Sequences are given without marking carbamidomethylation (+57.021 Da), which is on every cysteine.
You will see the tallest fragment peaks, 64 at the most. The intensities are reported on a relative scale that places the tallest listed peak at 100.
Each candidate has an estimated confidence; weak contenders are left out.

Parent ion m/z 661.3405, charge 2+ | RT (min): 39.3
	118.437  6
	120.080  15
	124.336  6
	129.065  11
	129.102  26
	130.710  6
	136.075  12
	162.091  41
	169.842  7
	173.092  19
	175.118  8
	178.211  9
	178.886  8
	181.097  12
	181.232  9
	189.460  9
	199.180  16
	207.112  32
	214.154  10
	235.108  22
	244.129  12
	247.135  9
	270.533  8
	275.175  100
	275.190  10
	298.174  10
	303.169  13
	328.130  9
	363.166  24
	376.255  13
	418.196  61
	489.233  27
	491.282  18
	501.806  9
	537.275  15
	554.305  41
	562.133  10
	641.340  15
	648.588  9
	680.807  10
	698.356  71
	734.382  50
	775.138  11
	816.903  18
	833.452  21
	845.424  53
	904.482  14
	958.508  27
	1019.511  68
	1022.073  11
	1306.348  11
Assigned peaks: {"a2": 275.175, "y9": 1019.511, "b3": 418.196, "y6": 734.382, "b4": 489.233, "y1-18": 129.102, "y7": 833.452, "y4": 491.282, "y8": 904.482, "y3": 376.255, "b2": 303.169, "immonium Y": 136.075}
Proposed peptides:
1) (+26.02)-LYDAVGWDKTK - 75%
Measured neutral mass: 1320.666 Da

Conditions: Organism of origin: Flavobacterium johnsoniae UW101. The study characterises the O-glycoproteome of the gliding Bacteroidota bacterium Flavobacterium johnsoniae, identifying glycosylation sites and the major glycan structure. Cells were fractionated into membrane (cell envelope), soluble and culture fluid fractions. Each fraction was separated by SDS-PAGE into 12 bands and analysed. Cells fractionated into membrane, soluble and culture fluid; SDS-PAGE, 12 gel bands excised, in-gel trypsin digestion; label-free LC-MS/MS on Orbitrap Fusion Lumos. Sample conditions: strain: UW101; extract: SDS-PAGE gel bands, trypsin digest. Cleaved with trypsin. MS used: Orbitrap Fusion Lumos.